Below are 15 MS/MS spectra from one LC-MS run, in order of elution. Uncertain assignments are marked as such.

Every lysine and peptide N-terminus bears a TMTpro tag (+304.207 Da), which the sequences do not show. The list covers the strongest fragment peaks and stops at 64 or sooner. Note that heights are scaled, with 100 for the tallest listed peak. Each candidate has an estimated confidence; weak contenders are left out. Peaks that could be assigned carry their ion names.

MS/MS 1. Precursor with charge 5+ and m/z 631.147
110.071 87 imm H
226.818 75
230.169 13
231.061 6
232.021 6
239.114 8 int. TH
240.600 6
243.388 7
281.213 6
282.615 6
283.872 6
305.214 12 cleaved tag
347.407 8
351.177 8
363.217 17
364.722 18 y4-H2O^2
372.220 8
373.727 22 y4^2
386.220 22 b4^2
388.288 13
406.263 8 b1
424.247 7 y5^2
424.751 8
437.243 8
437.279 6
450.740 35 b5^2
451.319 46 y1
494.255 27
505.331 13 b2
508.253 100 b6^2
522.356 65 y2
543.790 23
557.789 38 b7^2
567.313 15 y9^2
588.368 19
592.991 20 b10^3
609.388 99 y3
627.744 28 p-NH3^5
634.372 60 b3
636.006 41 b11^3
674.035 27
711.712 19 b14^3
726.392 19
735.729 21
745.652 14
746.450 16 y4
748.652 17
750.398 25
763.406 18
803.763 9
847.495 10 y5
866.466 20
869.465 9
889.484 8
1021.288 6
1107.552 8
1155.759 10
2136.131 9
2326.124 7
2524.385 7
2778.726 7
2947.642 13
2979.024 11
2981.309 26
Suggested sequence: TVT[+27.9949]HEDVTKEELGGATTHSAK
Estimated confidence: 90%
Alternatives: none in contention
Theoretical neutral mass: 3150.6979 Da
Explained intensity: 58%
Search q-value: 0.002
Protein's organism: Bdellovibrio bacteriovorus

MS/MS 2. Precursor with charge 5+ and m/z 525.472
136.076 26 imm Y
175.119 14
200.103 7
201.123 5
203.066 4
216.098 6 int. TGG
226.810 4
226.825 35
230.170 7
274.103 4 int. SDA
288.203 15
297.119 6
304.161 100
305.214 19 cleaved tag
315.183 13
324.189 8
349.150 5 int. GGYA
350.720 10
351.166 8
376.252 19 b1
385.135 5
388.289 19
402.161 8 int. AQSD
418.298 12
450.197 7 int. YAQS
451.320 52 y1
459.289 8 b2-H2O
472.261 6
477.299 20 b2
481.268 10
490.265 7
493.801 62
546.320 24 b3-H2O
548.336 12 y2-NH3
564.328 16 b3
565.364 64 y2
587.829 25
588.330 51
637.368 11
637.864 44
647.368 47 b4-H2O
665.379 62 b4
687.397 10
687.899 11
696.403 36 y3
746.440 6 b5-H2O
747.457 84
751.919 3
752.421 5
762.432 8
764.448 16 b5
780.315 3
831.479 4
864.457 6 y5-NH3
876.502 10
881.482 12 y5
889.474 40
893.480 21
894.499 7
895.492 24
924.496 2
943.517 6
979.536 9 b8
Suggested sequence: ATSTVTGGYAQSDAQGQMNK
Estimated confidence: 99%
Alternatives: none in contention
Theoretical neutral mass: 2622.3205 Da
Explained intensity: 40%
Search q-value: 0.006

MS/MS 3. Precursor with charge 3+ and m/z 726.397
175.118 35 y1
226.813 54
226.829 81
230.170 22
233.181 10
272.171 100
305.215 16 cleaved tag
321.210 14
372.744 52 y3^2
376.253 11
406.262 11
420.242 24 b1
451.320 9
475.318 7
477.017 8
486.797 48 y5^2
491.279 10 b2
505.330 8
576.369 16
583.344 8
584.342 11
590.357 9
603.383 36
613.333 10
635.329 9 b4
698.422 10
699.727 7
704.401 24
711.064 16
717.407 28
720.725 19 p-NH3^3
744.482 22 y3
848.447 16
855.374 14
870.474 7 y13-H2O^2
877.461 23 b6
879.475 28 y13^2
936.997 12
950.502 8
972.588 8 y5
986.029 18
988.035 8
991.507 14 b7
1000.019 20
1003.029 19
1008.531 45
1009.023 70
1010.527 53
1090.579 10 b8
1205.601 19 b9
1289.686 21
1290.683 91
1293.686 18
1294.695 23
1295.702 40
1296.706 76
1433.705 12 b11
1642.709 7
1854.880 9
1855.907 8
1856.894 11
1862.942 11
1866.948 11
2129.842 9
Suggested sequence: DASGT[+27.9949]INVDIDHKR
Estimated confidence: 75%
Alternatives: DAS[+27.9949]GTINVDIDHKR 10%
The doubt is over which residue is modified.

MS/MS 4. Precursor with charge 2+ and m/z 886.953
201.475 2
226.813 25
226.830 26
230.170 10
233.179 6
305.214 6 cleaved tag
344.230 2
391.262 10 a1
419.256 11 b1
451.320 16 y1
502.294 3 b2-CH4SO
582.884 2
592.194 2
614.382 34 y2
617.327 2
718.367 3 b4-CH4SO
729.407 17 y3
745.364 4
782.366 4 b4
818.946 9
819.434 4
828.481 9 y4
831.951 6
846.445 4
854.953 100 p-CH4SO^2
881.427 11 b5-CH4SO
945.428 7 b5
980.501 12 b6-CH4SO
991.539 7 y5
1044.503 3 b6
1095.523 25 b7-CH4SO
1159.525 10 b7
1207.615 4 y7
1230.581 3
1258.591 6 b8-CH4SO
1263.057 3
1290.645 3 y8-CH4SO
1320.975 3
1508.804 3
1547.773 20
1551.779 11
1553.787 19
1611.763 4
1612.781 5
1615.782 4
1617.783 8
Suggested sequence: NM[+15.9949]S[+27.9949]TYVDYK
Estimated confidence: 55%
Alternatives: NM[+15.9949]ST[+27.9949]YVDYK 35%
The doubt is over which residue is modified.

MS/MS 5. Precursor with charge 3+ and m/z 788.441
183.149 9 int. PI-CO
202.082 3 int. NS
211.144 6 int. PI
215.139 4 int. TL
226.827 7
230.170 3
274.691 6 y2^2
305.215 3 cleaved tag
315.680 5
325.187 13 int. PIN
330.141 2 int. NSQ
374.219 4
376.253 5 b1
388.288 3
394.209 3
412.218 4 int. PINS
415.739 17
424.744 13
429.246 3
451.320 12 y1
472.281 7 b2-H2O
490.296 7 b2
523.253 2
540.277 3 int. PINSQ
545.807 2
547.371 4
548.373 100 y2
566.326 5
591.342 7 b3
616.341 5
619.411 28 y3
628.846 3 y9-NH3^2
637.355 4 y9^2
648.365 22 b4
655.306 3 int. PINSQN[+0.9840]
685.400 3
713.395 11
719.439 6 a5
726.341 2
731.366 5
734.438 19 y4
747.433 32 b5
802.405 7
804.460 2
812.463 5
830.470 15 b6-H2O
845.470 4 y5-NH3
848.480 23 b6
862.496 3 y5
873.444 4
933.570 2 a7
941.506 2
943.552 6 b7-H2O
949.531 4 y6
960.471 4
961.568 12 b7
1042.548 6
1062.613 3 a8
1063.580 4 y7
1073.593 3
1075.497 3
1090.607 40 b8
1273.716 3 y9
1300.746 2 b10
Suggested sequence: ANTGVTLEPINSQN[+0.9840]APK
Estimated confidence: 99%
Alternatives: none in contention
Theoretical neutral mass: 2362.2989 Da
Explained intensity: 76%
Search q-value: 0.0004

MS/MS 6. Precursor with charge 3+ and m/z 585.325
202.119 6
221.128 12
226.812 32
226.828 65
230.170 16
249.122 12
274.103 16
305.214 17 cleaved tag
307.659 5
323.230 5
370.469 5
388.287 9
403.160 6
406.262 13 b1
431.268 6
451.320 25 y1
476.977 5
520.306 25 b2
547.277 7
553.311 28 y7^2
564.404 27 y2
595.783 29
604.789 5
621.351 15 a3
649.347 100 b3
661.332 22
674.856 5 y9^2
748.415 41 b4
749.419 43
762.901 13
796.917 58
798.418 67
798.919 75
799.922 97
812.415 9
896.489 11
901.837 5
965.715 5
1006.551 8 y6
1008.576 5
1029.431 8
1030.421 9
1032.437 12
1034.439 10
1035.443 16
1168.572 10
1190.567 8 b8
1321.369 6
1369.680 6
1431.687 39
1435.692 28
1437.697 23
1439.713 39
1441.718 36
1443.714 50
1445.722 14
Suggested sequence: TNEVFTGDIK with a sodium ion in place of a proton (+21.982 Da) (unlocalised)
Estimated confidence: 90%
Alternatives: none in contention
Protein's organism: Bdellovibrio bacteriovorus

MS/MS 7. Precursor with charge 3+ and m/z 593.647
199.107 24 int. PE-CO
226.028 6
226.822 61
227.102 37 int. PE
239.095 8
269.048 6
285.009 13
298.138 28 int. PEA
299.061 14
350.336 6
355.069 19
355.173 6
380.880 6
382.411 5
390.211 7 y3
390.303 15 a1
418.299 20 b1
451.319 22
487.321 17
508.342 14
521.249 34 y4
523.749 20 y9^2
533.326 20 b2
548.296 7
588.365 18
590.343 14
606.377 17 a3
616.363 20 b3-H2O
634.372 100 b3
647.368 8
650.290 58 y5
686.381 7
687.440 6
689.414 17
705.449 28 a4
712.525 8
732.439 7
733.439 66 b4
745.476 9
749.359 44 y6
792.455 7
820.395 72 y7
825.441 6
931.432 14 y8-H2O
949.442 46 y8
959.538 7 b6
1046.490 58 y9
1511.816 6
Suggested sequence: IS[+27.9949]TVPEAVEMQSR
Estimated confidence: 75%
Alternatives: IST[+27.9949]VPEAVEMQSR 15%
The doubt is over which residue is modified.

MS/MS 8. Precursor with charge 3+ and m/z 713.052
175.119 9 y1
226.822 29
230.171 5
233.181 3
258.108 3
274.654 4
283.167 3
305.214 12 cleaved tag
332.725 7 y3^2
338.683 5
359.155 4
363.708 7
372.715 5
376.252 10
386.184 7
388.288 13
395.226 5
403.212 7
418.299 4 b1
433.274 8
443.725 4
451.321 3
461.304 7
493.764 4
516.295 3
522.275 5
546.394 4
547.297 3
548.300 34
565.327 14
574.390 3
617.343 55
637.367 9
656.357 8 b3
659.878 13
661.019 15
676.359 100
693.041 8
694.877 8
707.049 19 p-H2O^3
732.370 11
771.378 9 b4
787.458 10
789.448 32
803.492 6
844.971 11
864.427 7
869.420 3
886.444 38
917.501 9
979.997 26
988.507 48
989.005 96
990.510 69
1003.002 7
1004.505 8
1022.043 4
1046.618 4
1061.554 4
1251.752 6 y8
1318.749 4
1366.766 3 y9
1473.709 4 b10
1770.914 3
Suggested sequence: LTDDDMTIIEGKR and a sodium ion in place of a proton (+21.982 Da), position not fixed by the fragments
Estimated confidence: 35%
Alternatives: none in contention

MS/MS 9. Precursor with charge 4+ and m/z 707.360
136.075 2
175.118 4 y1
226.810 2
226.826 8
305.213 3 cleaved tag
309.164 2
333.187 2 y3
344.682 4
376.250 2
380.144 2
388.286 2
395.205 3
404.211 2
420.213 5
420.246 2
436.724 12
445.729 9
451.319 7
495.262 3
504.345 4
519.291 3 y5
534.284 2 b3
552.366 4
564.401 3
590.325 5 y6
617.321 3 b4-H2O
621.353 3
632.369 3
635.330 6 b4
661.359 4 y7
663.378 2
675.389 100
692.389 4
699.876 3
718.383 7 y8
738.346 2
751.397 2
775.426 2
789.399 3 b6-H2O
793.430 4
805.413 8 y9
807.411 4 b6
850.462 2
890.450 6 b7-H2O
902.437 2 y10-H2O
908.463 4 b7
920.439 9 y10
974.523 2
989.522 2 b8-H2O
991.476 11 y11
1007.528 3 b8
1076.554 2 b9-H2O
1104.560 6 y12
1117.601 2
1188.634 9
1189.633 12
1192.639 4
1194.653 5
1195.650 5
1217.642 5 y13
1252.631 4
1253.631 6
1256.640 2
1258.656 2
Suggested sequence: N[+0.9840]GGTATTVSMGNGGVLLADSGAAVSGTR
Estimated confidence: 98%
Alternatives: none in contention
Theoretical neutral mass: 2825.4150 Da
Explained intensity: 28%
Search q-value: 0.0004

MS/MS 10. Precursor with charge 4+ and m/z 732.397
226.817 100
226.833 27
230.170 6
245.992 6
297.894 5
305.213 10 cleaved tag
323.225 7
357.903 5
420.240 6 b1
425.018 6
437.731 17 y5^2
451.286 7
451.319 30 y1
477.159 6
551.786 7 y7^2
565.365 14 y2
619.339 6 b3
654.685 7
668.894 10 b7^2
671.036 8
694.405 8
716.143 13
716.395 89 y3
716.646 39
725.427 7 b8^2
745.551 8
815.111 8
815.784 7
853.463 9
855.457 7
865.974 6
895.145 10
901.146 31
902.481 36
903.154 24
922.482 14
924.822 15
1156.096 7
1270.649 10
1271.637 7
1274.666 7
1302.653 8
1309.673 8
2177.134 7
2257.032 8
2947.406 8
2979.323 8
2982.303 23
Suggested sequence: DQAGIDKIM[+15.9949]IDLDGTENK with a sodium ion in place of a proton (+21.982 Da); the site is not settled
Estimated confidence: 90%
Alternatives: none in contention

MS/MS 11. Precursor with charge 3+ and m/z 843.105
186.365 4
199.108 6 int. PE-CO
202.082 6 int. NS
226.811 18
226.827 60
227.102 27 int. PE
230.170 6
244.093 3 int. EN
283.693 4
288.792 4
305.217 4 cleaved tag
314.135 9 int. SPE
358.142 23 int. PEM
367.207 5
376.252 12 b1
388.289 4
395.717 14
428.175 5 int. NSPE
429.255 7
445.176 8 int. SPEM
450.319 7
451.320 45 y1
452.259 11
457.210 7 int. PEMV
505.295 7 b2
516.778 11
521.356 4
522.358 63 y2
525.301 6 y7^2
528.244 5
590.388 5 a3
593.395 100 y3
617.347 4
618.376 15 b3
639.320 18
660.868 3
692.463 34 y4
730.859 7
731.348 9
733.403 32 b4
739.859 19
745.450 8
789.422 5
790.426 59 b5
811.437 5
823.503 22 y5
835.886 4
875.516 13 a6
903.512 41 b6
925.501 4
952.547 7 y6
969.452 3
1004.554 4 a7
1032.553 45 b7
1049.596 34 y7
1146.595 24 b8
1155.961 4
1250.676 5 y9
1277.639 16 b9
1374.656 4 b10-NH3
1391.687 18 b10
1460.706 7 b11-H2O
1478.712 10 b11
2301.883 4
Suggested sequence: AT[+27.9949]IDGLENMNSPEMVAAK
Estimated confidence: 90%
Alternatives: none in contention
Theoretical neutral mass: 2526.2955 Da
Explained intensity: 74%
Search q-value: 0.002

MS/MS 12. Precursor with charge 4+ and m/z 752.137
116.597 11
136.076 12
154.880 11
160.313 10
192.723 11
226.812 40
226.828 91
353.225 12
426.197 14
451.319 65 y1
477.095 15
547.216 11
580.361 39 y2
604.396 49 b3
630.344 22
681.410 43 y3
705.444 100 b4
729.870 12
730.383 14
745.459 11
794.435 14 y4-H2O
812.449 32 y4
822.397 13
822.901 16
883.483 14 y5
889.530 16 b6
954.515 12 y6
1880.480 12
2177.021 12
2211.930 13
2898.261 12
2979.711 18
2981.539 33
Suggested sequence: SLVTPSTGTEVAEADAM[+15.9949]AAAMTEK
Estimated confidence: 70%
Alternatives: SLVTPSTGTEVAEADAMASAMTEK 20%
The fragments do not clearly separate these candidates.

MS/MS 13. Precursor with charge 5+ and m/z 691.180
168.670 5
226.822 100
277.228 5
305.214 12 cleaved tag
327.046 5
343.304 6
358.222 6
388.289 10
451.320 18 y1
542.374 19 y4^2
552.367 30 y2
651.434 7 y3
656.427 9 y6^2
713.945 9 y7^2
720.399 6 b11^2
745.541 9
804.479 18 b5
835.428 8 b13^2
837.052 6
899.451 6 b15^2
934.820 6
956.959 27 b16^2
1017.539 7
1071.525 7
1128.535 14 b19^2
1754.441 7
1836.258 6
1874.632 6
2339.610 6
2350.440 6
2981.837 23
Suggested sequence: VLESAIANAEHN[+0.9840]DGADIDDLKVTK
Estimated confidence: 65%
Alternatives: VLESAIAN[+0.9840]AEHNDGADIDDLKVTK 30%
The doubt is over which residue is modified.

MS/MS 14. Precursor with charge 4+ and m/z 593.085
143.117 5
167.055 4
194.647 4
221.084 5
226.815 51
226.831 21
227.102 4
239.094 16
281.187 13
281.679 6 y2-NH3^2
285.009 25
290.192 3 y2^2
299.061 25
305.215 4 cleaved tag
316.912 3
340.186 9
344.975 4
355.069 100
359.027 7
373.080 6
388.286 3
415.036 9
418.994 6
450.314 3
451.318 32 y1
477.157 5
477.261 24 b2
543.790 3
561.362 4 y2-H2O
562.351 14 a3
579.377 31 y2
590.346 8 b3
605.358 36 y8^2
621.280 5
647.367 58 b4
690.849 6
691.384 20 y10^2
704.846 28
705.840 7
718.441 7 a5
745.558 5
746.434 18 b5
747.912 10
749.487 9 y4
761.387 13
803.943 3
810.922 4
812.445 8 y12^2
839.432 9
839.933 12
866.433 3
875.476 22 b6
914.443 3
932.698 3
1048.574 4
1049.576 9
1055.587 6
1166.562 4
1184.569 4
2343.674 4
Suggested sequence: GDLGVEIGDPELVGIQK with a sodium ion in place of a proton (+21.982 Da) (unlocalised)
Estimated confidence: 90%
Alternatives: none in contention

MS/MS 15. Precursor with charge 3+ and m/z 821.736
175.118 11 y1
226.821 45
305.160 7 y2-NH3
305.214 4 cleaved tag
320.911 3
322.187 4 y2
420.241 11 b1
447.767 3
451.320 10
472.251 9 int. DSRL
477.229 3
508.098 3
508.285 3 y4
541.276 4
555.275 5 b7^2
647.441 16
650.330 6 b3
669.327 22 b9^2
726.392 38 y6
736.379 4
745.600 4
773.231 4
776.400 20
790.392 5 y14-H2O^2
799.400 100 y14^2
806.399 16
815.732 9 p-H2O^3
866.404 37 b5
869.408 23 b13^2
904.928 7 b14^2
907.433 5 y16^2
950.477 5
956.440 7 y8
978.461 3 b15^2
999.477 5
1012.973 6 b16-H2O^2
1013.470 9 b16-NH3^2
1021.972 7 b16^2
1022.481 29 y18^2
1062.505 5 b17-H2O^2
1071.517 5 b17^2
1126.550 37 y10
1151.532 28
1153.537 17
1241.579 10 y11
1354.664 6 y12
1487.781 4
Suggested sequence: DTETDSRLDGLS[+27.9949]DAFSVFR
Estimated confidence: 90%
Alternatives: none in contention
Theoretical neutral mass: 2462.1886 Da
Explained intensity: 69%
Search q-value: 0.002

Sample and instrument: Proteins were proteolysed with trypsin. Instrument | Orbitrap Fusion Lumos.